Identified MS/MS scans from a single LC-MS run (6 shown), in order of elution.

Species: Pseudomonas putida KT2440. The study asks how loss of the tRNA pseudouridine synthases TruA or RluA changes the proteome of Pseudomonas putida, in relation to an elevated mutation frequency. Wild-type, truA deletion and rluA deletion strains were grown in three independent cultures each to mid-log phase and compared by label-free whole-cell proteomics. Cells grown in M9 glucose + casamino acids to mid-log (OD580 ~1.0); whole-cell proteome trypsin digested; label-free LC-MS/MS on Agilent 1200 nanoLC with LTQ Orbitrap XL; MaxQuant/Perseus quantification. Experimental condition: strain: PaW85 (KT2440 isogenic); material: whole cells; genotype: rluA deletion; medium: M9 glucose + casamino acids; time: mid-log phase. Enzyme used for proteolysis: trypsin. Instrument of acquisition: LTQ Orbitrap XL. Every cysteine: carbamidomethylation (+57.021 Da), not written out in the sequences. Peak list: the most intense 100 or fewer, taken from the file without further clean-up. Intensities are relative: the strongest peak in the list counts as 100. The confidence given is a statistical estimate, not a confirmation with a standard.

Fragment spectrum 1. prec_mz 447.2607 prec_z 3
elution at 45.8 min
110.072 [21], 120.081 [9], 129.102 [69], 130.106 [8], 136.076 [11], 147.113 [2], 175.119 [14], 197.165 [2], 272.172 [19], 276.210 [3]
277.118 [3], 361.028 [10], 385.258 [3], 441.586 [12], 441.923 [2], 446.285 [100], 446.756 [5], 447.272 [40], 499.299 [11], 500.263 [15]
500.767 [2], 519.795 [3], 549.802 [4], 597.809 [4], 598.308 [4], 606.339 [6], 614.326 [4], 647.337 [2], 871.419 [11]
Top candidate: KLVKGEADNLPR [very high, 99%]
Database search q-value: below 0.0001
Annotation: 175.119 [y1], 272.172 [y2], 385.258 [y3], 499.299 [y4], 614.326 [y5], 871.419 [y8], 500.263 [y9²⁺], 549.802 [y10²⁺], 606.339 [y11²⁺], 441.586 [precursor-NH3³⁺], 441.923 [precursor-NH3³⁺ isotope], 500.767 [y9²⁺ isotope]

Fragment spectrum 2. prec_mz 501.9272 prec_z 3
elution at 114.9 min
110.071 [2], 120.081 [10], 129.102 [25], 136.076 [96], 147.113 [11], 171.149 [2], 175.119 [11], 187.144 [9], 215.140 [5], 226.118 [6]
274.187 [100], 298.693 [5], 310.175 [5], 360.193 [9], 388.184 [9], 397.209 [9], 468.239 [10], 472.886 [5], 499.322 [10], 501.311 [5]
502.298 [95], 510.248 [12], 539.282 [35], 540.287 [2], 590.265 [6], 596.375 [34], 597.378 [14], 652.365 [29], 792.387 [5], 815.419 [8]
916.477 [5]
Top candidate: LTSSAQTYLAASYK [very high, 99%]
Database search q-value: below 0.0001
Annotation: 147.113 [y1], 310.175 [y2], 397.209 [y3], 468.239 [y4], 539.282 [y5], 652.365 [y6], 815.419 [y7], 916.477 [y8], 215.140 [b2], 129.102 [y1-H2O], 187.144 [a2], 388.184 [internal-SAQT], 136.076 [Imm-Y], 540.287 [y5 isotope]

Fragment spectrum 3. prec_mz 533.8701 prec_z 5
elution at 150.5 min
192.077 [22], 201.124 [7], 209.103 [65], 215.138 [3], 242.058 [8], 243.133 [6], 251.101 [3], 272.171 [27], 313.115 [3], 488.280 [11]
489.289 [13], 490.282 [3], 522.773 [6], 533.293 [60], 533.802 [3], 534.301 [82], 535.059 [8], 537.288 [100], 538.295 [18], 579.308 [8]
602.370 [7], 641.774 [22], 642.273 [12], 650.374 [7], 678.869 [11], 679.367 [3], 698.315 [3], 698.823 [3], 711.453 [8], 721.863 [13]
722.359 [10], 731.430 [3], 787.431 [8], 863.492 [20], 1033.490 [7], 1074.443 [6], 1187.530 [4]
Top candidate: AHPTFFAEHDELLIEQHIPHQR [high, 90%]
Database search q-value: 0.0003
Annotation: 537.288 [y4], 650.374 [y5], 787.431 [y6], 522.773 [y8²⁺], 579.308 [y9²⁺], 209.103 [b2], 641.774 [b11²⁺], 698.315 [b12²⁺], 215.138 [internal-EL-CO], 243.133 [internal-EL], 538.295 [y4 isotope], 642.273 [b11²⁺ isotope], 698.823 [b12²⁺ isotope]

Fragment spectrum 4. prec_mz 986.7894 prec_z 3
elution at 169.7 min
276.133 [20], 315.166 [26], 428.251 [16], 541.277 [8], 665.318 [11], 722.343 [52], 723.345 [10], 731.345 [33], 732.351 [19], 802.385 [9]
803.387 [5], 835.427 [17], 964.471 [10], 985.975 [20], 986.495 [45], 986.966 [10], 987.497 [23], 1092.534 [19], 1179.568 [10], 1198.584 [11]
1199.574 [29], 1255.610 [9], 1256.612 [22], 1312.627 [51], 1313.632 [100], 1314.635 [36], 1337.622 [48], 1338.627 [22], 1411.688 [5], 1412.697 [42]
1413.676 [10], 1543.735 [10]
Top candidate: FQSASGSDCGIANVNIGTSGAEIGGAFGGEK [high, 90%]
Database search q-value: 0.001
Annotation: 665.318 [y7], 722.343 [y8], 835.427 [y9], 964.471 [y10], 1092.534 [y12], 1179.568 [y13], 1337.622 [y15], 276.133 [b2], 315.166 [y3-H2O], 723.345 [y8 isotope], 1338.627 [y15 isotope]

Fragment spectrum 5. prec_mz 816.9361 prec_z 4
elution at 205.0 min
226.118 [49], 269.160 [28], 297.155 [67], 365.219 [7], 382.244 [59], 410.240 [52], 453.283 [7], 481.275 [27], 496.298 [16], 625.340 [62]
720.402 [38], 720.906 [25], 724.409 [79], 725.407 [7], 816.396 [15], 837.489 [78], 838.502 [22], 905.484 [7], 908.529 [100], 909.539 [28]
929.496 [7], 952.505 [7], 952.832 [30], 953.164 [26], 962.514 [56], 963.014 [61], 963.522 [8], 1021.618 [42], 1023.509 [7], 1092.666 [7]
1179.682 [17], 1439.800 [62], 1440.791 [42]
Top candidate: AGPALAAGCTMVLKPASQTPYSALALVELAHR [high, 90%]
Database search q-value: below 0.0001
Annotation: 496.298 [y4], 625.340 [y5], 724.409 [y6], 837.489 [y7], 908.529 [y8], 1021.618 [y9], 1179.682 [y11], 1439.800 [y13], 720.402 [y13²⁺], 962.514 [y18²⁺], 952.505 [y27³⁺], 226.118 [b3], 297.155 [b4], 410.240 [b5], 481.275 [b6], 905.484 [y17-NH3²⁺], 269.160 [a4], 382.244 [a5], 453.283 [a6], 720.906 [y13²⁺ isotope], 725.407 [y6 isotope], 909.539 [y8 isotope], 963.014 [y18²⁺ isotope], 963.522 [y18²⁺ 2nd isotope], 1440.791 [y13 isotope]

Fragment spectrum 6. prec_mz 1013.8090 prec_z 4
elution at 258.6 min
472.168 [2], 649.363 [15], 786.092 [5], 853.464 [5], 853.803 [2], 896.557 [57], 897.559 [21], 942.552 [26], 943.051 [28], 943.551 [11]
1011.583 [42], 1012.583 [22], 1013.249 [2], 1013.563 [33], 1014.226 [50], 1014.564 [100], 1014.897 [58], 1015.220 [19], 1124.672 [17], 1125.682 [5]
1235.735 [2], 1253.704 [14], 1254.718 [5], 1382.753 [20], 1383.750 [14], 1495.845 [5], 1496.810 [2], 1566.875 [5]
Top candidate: EILHGVPAIKGEIDKALVPCMTIALEELDPVELAVLR [high, 90%]
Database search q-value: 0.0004
Annotation: 896.557 [y8], 1011.583 [y9], 1124.672 [y10], 1253.704 [y11], 1382.753 [y12], 1495.845 [y13], 1566.875 [y14], 649.363 [b6], 942.552 [b18²⁺], 897.559 [y8 isotope], 943.051 [b18²⁺ isotope], 943.551 [b18²⁺ 2nd isotope], 1012.583 [y9 isotope], 1125.682 [y10 isotope], 1254.718 [y11 isotope], 1383.750 [y12 isotope]